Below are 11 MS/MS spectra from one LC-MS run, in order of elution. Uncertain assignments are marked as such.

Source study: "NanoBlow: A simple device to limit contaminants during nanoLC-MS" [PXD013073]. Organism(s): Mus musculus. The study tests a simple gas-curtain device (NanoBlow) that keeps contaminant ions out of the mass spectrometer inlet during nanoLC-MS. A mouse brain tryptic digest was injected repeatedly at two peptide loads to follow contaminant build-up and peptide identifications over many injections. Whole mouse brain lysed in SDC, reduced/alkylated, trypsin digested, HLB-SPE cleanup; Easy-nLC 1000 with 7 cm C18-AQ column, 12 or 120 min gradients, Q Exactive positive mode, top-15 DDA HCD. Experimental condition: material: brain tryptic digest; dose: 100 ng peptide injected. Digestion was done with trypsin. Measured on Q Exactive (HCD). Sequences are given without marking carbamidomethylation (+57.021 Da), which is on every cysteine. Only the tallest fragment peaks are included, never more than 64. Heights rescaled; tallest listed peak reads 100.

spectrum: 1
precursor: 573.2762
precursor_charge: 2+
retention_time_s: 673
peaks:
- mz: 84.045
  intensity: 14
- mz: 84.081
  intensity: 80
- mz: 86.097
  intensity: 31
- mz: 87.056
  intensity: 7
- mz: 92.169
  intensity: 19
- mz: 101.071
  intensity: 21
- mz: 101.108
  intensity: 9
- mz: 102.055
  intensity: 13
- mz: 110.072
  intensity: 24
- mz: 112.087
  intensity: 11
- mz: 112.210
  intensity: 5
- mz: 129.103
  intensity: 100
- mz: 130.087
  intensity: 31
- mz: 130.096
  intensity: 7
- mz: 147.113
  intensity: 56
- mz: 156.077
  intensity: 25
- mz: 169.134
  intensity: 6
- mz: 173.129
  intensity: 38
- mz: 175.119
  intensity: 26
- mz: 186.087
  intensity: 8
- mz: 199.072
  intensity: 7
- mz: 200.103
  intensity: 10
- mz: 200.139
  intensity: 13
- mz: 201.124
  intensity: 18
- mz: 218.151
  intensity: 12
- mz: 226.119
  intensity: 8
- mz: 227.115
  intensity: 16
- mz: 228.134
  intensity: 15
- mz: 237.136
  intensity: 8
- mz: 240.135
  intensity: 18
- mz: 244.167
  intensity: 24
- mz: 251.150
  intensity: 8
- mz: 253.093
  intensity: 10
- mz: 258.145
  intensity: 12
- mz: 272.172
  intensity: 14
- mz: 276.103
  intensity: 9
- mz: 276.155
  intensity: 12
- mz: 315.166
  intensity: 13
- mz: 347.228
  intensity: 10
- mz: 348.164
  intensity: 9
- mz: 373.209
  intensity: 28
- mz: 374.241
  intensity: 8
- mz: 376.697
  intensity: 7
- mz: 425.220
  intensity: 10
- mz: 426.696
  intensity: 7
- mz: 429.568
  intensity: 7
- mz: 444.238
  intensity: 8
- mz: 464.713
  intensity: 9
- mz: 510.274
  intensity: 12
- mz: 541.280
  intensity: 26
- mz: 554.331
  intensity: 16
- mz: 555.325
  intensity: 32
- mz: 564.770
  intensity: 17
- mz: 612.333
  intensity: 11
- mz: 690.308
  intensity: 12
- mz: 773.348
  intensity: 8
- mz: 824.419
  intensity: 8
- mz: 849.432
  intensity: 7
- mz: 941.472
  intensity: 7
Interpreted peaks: 147.113 [y1], 276.155 [y2], 373.209 [y3], 444.238 [y4], 612.333 [y6], 258.145 [b2], 773.348 [b7], 129.103 [y1-18], 130.087 [y1-17], 824.419 [y8-64], 240.135 [b2-18], 426.696 [b8-18^2], 101.108 [a1], 541.280 [prec-64^2], 564.770 [prec-17^2], 84.045 [immonium E-18], 84.081 [immonium K-17], 102.055 [immonium E]
Candidate peptides:
1. KEEM[Oxidation]PAAPEK (prob. 90%)
Mass error: -4.9 ppm | Backbone bonds with an ion: 6 of 9 | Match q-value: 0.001 | Species: Mus musculus | Order not fixed by the main ion series: K1-E2, E3-M4, P5-A6

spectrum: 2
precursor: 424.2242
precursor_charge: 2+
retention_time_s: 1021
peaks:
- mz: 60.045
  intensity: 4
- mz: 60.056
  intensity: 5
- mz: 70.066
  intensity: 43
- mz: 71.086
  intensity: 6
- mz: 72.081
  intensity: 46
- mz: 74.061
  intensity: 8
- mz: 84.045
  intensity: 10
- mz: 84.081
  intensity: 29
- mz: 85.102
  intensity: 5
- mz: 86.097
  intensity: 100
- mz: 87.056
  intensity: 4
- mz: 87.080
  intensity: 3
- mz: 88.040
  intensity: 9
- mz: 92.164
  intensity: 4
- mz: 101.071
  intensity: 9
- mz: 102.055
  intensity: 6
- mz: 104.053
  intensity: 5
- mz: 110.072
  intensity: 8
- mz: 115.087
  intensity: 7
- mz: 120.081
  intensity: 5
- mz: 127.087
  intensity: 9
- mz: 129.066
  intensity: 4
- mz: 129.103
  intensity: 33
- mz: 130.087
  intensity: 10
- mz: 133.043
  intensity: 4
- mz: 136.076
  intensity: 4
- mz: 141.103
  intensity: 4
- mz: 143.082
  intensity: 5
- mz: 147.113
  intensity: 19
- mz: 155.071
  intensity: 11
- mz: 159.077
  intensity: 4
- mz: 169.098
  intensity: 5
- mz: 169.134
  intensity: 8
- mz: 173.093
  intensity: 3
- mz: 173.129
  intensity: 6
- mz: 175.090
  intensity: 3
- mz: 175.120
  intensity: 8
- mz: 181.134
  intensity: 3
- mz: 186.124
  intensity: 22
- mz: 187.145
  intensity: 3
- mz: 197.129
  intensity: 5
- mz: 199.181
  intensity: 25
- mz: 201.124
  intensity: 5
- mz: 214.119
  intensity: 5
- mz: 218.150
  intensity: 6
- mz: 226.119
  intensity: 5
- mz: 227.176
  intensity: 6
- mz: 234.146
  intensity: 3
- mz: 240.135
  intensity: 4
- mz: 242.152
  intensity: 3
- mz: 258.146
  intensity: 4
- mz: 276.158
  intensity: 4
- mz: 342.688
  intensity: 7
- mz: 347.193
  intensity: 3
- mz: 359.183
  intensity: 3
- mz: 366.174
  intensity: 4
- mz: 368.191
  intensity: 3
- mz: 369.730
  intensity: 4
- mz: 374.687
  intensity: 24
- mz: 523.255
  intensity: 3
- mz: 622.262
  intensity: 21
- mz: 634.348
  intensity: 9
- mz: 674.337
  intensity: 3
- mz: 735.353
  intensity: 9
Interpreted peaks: 147.113 [y1], 523.255 [y5], 374.687 [y7^2], 197.129 [b2], 129.103 [y1-18], 130.087 [y1-17], 342.688 [y7-64^2], 366.174 [y7-17^2], 169.134 [a2], 60.045 [immonium S], 70.066 [immonium P], 72.081 [immonium V], 84.045 [immonium Q-17], 84.081 [immonium K-17], 101.071 [immonium Q], 104.053 [immonium M]
Candidate peptides:
1. VPQASAM[Oxidation]K (prob. 95%)
Mass error: +8.1 ppm | Backbone bonds with an ion: 4 of 7 | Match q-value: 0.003 | Species: Mus musculus | Order not fixed by the main ion series: A4-M7

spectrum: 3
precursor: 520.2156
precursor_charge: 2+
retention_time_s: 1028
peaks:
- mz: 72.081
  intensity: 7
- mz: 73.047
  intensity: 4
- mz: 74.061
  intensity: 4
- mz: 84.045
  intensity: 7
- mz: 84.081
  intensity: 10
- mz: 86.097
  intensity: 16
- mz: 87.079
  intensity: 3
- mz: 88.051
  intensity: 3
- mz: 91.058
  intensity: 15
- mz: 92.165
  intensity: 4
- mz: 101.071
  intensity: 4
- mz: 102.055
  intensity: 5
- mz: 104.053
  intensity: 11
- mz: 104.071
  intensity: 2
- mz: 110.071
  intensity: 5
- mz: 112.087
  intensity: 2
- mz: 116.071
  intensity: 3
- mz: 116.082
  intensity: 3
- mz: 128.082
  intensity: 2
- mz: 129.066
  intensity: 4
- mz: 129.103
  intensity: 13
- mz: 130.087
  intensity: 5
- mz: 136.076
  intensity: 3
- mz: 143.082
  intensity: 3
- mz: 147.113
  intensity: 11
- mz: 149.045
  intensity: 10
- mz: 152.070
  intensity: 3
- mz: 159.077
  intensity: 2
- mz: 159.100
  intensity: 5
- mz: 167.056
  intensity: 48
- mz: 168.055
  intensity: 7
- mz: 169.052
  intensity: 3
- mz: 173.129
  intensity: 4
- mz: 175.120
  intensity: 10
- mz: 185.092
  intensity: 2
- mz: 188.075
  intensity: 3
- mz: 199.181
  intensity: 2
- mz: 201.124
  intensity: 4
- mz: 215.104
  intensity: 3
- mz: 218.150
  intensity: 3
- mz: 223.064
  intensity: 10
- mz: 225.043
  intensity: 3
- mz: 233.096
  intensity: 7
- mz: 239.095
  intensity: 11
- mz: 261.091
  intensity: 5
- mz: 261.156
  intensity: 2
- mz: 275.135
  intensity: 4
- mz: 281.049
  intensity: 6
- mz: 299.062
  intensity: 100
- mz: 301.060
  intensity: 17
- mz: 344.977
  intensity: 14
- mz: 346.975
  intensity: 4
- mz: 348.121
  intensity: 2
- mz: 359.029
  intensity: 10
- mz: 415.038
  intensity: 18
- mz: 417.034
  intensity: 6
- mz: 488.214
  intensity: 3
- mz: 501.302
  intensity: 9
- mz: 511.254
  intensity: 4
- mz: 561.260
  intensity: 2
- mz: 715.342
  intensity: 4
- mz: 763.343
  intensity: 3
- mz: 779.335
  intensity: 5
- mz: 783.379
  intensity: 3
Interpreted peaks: 175.120 [y1], 561.260 [y4], 779.335 [y6], 261.091 [b2], 715.342 [y6-64], 233.096 [a2], 488.214 [prec-64^2], 84.045 [immonium E-18], 101.071 [immonium Q], 102.055 [immonium E], 104.053 [immonium M], 112.087 [immonium R-17]
Candidate peptides:
1. MEAM[Oxidation]EQER (prob. 85%)
Mass error: +5.4 ppm | Backbone bonds with an ion: 3 of 7 | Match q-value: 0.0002 | Species: Mus musculus | Order not fixed by the main ion series: M1-E2, A3-M4, E5-E7

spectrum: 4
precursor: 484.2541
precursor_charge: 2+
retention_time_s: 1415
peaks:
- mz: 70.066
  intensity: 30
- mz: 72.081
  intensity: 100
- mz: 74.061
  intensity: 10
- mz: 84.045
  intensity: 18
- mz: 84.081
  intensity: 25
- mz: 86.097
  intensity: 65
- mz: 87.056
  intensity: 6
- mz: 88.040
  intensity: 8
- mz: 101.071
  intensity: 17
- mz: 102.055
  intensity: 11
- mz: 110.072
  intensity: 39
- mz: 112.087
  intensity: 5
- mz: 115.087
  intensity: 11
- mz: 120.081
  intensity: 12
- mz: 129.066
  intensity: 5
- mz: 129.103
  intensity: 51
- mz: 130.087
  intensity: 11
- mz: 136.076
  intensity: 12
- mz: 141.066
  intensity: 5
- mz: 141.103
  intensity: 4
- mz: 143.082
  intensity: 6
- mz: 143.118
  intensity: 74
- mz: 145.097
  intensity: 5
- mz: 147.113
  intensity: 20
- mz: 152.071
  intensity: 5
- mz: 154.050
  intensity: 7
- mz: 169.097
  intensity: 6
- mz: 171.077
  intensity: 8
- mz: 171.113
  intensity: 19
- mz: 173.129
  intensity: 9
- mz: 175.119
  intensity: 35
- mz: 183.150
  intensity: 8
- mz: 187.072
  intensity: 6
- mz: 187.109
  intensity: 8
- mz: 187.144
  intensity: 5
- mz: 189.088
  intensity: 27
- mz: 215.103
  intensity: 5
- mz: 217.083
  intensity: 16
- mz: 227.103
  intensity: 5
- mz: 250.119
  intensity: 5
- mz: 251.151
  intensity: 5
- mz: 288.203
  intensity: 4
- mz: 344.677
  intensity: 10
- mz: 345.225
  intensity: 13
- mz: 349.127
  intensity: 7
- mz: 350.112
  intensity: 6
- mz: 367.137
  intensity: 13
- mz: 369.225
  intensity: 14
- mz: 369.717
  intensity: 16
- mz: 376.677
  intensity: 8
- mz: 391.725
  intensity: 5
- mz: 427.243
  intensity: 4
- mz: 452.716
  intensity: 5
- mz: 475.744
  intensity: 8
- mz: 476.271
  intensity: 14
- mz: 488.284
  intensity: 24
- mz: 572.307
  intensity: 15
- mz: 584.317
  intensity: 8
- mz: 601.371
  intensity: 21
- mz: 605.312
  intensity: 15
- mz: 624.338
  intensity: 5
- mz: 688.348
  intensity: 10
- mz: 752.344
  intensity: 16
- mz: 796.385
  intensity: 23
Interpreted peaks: 175.119 [y1], 488.284 [y4], 601.371 [y5], 369.717 [y6^2], 367.137 [b3], 349.127 [b3-18], 350.112 [b3-17], 88.040 [a1], 475.744 [prec-17^2], 84.045 [immonium E-18], 86.097 [immonium L/I], 87.056 [immonium N], 102.055 [immonium E], 110.072 [immonium H], 112.087 [immonium R-17]
Candidate peptides:
1. DNHLAIER (prob. 99%)
Mass error: +5.5 ppm | Backbone bonds with an ion: 4 of 7 | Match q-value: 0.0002 | Species: Mus musculus | Order not fixed by the main ion series: D1-N2, A5-E7

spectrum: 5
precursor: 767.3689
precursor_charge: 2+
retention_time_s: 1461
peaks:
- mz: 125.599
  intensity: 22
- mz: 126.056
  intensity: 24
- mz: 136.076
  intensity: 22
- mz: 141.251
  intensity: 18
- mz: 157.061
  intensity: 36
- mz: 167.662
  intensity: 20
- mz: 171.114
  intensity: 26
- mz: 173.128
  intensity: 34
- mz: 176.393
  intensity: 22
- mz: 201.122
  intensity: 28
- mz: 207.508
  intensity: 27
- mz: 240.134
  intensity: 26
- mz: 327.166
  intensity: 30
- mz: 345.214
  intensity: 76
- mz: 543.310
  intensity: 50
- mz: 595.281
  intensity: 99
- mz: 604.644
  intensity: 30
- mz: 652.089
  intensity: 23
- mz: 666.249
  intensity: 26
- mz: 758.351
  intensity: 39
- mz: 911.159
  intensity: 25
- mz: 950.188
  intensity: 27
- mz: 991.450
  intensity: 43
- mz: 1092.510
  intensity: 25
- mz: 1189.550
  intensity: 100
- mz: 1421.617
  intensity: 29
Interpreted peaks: 345.214 [y3], 543.310 [y5], 991.450 [y9], 1092.510 [y10], 1189.550 [y11], 595.281 [y11^2], 171.114 [b2], 240.134 [b3-18], 327.166 [b4-18], 758.351 [prec-18^2]
Candidate peptides:
1. LGSSPTSSCNPTPTK (prob. 90%)
Mass error: +6.0 ppm | Backbone bonds with an ion: 6 of 14 | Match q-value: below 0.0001 | Species: Mus musculus | Order not fixed by the main ion series: L1-G2, S7-N10, P11-T12, P13-K15

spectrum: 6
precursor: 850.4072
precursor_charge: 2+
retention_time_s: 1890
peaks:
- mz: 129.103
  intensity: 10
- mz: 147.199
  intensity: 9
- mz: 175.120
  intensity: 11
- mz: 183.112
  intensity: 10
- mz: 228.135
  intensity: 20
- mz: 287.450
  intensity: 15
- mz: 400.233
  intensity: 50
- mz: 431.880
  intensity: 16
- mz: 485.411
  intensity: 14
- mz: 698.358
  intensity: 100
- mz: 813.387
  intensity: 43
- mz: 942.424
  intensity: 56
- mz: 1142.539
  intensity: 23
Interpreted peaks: 175.120 [y1], 400.233 [y4], 698.358 [y7], 813.387 [y8], 942.424 [y9], 1142.539 [y11], 228.135 [b2]
Candidate peptides:
1. LNQSDSIEDPNSPAGR (prob. 90%)
Mass error: +11.1 ppm | Backbone bonds with an ion: 7 of 15 | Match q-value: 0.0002 | Species: Mus musculus | Order not fixed by the main ion series: L1-N2, Q3-D5, S6-I7, P10-S12, P13-G15

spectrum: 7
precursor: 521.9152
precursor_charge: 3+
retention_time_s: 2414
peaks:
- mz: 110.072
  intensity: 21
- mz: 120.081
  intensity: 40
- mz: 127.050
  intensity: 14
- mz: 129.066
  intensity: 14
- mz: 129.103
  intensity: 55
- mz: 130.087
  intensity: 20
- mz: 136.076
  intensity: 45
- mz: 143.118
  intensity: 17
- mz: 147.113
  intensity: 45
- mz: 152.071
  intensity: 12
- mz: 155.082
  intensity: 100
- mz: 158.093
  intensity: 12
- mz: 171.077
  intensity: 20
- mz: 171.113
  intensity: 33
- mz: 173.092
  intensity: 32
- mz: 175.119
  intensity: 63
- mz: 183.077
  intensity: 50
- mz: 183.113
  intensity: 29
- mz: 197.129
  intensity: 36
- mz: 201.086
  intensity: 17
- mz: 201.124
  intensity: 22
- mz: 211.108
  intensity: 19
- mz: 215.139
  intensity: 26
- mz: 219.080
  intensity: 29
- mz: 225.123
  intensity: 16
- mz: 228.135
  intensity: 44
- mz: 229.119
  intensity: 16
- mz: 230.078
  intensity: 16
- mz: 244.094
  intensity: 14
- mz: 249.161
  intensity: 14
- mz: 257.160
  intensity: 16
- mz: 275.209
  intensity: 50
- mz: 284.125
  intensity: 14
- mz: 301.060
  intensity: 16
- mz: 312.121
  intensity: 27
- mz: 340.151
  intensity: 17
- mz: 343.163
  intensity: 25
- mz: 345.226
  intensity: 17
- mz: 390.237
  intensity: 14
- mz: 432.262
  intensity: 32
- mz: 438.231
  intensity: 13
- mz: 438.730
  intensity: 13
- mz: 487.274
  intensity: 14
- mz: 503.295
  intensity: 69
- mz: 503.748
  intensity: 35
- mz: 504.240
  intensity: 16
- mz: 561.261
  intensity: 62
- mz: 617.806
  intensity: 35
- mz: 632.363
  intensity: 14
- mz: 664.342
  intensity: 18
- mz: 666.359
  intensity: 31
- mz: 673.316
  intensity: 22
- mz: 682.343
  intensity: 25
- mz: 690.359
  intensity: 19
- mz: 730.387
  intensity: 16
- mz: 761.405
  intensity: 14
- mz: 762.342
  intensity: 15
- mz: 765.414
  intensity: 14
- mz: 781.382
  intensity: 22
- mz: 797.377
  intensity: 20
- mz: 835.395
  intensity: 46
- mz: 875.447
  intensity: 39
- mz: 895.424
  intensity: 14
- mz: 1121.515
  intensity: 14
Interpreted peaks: 147.113 [y1], 275.209 [y2], 390.237 [y3], 632.363 [y5], 761.405 [y6], 875.447 [y7], 438.231 [y7^2], 503.748 [y8^2], 1121.515 [y9], 561.261 [y9^2], 617.806 [y10^2], 201.086 [b2], 129.103 [y1-18], 130.087 [y1-17], 673.316 [y11-18^2], 183.077 [b2-18], 312.121 [b3-18], 173.092 [a2], 438.730 [y7^2 isotope]
Candidate peptides:
1. EAELDMNEELDKK (prob. 99%)
Mass error: +6.6 ppm | Backbone bonds with an ion: 10 of 12 | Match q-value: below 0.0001 | Species: Mus musculus | Order not fixed by the main ion series: E1-A2, E9-L10

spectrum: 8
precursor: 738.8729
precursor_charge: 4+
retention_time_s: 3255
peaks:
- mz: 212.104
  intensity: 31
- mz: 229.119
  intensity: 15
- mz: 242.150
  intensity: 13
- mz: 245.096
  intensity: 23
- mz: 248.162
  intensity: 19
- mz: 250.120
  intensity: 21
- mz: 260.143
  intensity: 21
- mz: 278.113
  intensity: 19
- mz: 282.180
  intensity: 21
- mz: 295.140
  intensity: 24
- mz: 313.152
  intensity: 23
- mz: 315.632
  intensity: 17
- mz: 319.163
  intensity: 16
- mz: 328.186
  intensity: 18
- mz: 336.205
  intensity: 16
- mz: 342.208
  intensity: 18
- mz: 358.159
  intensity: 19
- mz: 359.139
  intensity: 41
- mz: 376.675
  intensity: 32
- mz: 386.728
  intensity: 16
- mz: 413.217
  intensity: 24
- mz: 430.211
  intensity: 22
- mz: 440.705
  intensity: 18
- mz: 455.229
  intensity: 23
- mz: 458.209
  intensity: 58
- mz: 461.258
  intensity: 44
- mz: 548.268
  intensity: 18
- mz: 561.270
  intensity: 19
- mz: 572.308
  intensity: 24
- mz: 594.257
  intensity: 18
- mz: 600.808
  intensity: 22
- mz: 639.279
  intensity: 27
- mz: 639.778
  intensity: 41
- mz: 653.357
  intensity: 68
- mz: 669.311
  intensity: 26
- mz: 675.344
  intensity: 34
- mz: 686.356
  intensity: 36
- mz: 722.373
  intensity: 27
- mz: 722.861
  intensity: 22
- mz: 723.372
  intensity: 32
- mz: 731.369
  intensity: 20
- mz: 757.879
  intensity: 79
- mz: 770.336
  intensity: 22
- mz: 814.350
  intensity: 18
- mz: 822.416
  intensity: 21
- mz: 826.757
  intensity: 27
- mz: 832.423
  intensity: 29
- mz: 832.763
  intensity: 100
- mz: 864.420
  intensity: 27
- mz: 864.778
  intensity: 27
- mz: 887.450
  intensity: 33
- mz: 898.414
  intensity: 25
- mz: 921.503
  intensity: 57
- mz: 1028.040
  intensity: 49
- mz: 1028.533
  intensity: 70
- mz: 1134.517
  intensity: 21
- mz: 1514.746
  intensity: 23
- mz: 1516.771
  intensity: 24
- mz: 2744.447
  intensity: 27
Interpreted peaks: 248.162 [y2], 921.503 [y8], 461.258 [y8^2], 1514.746 [y13], 757.879 [y13^2], 887.450 [y15^2], 1028.040 [y18^2], 832.423 [y22^3], 245.096 [b2], 359.139 [b3], 458.209 [b4], 669.311 [b6], 898.414 [b8], 295.140 [b3-64], 430.211 [a4], 282.180 [internal PAI], 313.152 [internal PNT], 561.270 [internal PAYTQ], 594.257 [internal PTEEH], 1028.533 [y18^2 isotope]
Candidate peptides:
1. M[Oxidation]PNVPNTQPAIMKPTEEHPAYTQITK (prob. 90%)
Mass error: +3.5 ppm | Backbone bonds with an ion: 9 of 25 | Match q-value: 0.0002 | Species: Mus musculus | Order not fixed by the main ion series: M1-P2, P5-N6, T7-Q8, P9-I11, M12-K13, P14-H18, P19-I24, T25-K26

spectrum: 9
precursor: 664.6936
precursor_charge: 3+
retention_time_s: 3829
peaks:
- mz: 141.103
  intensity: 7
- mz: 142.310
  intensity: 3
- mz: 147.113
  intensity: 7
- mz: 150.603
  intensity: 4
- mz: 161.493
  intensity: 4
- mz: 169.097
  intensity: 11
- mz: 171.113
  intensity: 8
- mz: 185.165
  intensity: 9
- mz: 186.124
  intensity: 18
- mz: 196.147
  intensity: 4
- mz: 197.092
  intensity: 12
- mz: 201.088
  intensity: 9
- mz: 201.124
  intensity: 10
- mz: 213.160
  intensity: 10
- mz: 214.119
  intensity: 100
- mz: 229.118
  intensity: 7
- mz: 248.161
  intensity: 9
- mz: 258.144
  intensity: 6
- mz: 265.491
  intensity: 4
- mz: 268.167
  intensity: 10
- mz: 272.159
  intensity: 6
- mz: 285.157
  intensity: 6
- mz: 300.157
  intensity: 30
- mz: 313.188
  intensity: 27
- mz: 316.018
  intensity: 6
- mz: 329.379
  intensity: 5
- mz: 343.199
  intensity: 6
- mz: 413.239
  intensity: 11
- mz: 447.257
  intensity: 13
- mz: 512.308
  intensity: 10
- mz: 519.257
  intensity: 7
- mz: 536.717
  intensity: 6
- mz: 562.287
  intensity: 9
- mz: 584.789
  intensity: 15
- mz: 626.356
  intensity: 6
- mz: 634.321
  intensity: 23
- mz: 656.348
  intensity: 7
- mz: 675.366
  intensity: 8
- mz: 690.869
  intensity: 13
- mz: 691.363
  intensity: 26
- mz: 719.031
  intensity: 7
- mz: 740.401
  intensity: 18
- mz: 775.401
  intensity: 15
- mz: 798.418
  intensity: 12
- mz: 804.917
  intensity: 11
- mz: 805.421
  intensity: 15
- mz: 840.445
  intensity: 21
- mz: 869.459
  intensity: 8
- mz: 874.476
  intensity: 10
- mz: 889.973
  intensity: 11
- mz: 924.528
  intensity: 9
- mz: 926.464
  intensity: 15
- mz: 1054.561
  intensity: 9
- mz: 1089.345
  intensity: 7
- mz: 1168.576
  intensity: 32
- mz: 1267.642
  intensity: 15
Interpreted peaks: 147.113 [y1], 248.161 [y2], 447.257 [y4], 562.287 [y5], 798.418 [y7], 869.459 [y8], 926.464 [y9], 1168.576 [y11], 584.789 [y11^2], 1267.642 [y12], 634.321 [y12^2], 690.869 [y13^2], 740.401 [y14^2], 804.917 [y15^2], 840.445 [y16^2], 889.973 [y17^2], 214.119 [b2], 313.188 [b3], 519.257 [y10-17^2], 197.092 [b2-17], 186.124 [a2], 171.113 [internal VA], 185.165 [internal VL-28], 201.088 [internal AE], 201.124 [internal EV-28], 213.160 [internal VL], 229.118 [internal EV], 285.157 [internal NVA], 300.157 [internal VAE], 413.239 [internal AEVL], 805.421 [y15^2 isotope]
Candidate peptides:
1. VNVAEVLVNQGAHVDAQTK (prob. 99%)
Mass error: +7.7 ppm | Backbone bonds with an ion: 14 of 18 | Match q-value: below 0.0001 | Species: Mus musculus | Order not fixed by the main ion series: V1-N2, N9-Q10, H13-V14, A16-Q17

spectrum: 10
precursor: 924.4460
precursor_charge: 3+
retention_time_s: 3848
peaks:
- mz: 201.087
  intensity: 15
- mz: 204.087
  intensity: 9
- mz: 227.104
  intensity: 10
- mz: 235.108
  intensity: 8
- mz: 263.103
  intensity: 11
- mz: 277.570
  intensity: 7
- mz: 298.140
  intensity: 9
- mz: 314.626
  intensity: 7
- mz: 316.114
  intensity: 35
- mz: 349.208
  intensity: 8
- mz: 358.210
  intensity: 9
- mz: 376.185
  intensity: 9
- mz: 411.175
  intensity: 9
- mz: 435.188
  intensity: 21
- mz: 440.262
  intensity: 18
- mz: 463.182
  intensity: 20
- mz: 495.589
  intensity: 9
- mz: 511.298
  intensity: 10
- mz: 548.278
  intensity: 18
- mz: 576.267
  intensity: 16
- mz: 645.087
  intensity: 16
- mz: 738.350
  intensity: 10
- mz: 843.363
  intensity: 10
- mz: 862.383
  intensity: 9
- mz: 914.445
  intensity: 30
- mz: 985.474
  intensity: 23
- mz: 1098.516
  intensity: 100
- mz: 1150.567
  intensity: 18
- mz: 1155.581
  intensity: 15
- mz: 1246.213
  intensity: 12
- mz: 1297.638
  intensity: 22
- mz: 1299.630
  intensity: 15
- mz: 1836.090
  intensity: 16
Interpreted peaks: 440.262 [y4], 511.298 [y5], 1297.638 [y12], 914.445 [y17^2], 985.474 [y19^2], 1098.516 [y21^2], 201.087 [b2], 316.114 [b3], 463.182 [b4], 576.267 [b5], 435.188 [a4], 227.104 [internal PE], 235.108 [internal DF-28], 263.103 [internal DF], 298.140 [internal PEA], 358.210 [internal FLP], 376.185 [internal DFL]
Candidate peptides:
1. AEDFLPEAASLSENPESSKEEAPPAR (prob. 90%)
Mass error: +8.2 ppm | Backbone bonds with an ion: 9 of 25 | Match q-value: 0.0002 | Species: Mus musculus | Order not fixed by the main ion series: A1-E2, P6-E7, S10-N14, P15-E21, P23-R26

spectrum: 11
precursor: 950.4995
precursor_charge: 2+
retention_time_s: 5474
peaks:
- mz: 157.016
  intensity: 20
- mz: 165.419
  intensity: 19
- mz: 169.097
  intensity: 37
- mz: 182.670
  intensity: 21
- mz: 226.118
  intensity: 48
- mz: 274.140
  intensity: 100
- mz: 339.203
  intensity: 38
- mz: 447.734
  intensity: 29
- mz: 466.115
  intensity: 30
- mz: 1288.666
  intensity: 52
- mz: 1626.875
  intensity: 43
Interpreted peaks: 1288.666 [y11], 1626.875 [y14], 274.140 [b3], 339.203 [internal QLP]
Candidate peptides:
1. SSVQLPTKPLNSAEWDK (prob. 60%)